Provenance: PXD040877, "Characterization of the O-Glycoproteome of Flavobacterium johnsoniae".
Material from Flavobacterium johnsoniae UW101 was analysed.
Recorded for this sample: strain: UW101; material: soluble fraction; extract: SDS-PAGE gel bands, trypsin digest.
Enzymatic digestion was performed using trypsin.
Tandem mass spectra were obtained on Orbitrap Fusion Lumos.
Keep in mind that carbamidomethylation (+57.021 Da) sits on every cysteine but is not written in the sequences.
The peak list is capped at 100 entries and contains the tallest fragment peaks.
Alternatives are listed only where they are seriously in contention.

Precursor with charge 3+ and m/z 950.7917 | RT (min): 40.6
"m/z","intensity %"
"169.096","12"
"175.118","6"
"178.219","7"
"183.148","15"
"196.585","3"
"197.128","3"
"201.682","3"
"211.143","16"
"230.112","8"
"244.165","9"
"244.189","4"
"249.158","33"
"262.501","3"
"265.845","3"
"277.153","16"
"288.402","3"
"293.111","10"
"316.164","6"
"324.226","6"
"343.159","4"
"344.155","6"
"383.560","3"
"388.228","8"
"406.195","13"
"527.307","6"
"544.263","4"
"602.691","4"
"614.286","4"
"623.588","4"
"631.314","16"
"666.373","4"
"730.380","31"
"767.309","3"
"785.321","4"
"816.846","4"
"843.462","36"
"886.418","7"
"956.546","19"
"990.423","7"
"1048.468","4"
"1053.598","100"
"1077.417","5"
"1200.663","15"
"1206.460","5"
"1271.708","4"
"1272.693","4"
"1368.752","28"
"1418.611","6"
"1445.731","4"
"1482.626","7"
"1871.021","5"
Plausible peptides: {"LYELDGYGHGM[Oxidation]TEPAFPLLVNEVNR": "99%"}
Elemental formula: C128H192N32O40S; Calculated monoisotopic mass: 2849.3694 Da; Bonds covered: 13 of 24; Protein: Peptidase family S9-like protein (Fjoh_2198, A5FHT5); Protein's organism: Flavobacterium johnsoniae; Neutral mass: 2849.353 Da; Order not shown by the fragments: L1-Y2, L4-H9, G10-E13, N21-E22, V23-N24
Assignments: 1053.598 [y9]; 843.462 [y7]; 249.158 [a2]; 730.380 [y6]; 1368.752 [y12]; 956.546 [y8]; 277.153 [b2]; 211.143 [PL internal]; 631.314 [y5]; 183.148 [PL-CO internal]; 1200.663 [y10]; 406.195 [b3]; 169.096 [PA internal]; 293.111 [YE internal]; 388.228 [y3]; 1482.626 [b13]; 324.226 [PLL internal]; 1418.611 [b13-CH4SO]; 175.118 [y1]; 527.307 [y9++]; 316.164 [y5++]; 1271.708 [y11]; 1048.468 [b9]; 343.159 [VNE internal]; 816.846 [b15-H2O++]; 614.286 [y5-NH3]